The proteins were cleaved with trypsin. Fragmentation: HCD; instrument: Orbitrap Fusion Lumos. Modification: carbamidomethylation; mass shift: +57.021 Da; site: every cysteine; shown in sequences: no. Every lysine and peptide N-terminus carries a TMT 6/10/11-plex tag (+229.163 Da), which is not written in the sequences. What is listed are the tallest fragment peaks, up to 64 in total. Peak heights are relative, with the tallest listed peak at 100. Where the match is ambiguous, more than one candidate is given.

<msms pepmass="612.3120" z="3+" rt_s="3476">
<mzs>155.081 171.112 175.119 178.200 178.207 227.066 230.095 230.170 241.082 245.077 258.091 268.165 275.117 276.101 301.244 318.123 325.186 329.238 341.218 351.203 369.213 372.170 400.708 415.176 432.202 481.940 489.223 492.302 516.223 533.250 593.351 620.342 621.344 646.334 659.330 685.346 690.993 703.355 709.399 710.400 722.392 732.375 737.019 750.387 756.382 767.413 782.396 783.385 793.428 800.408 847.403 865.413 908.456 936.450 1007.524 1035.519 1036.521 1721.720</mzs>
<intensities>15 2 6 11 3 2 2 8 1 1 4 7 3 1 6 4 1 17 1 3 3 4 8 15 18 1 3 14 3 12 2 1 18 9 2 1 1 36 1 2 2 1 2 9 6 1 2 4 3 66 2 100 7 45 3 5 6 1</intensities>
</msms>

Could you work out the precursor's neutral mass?
It comes to 1833.914 Da, via (m/z − 1.00728) × 3.

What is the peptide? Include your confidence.
VYEEDAVPGLTPCR, probability 99%

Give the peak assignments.
- 155.081: int PG
- 171.112: int AV
- 175.119: y1
- 227.066: int ED-H2O
- 230.095: int PC-CO
- 230.170: whole tag
- 245.077: int ED
- 258.091: int PC
- 268.165: int AVP
- 301.244: a1
- 318.123: y2-NH3
- 325.186: int AVPG
- 329.238: b1
- 369.213: int PGLT
- 400.708: y7++
- 415.176: y3-NH3
- 432.202: y3
- 492.302: b2
- 516.223: y4-NH3
- 533.250: y4
- 593.351: a3
- 621.344: b3
- 646.334: y5
- 685.346: y6-H2O
- 703.355: y6
- 722.392: a4
- 732.375: b4-H2O
- 750.387: b4
- 782.396: y7-H2O
- 783.385: y7-NH3
- 800.408: y7
- 847.403: b5-H2O
- 865.413: b5
- 908.456: a6
- 936.450: b6
- 1007.524: a7
- 1035.519: b7
- 1036.521: b7 M+1

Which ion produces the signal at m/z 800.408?
The peak at m/z 800.408 comes from y7, that is, the last 7 residues (PGLTPCR), charge 1+.

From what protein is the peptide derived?
Cytochrome b-c1 complex subunit 1, mitochondrial (Uqcrc1, Q9CZ13), residues 256 to 269.

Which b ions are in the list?
b1, b2, b3, b4, b5, b6 and b7.

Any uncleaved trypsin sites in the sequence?
None were missed.